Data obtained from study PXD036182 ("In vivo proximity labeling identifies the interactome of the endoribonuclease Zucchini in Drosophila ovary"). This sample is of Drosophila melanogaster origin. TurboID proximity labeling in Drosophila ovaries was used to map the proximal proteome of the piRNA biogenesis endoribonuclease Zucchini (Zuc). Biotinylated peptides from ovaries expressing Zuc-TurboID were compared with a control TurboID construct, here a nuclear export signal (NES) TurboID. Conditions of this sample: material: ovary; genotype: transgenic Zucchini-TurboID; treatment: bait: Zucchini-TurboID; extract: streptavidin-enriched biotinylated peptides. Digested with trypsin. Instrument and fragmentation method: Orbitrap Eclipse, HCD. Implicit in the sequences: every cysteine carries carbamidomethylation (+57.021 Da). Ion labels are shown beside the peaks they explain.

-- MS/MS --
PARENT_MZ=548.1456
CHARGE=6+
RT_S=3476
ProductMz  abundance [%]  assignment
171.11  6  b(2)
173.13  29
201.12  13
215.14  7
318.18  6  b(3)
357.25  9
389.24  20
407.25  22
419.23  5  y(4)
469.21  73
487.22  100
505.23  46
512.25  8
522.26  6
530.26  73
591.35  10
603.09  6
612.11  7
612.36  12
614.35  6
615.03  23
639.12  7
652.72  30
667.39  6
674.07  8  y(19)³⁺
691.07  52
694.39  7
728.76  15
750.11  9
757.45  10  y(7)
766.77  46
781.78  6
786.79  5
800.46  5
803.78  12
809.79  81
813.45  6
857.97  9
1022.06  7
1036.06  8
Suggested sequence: LGFLTFCPTNLGTTIRASVHIKVPKLASNK 0.60
Observed mass: 3282.830 Da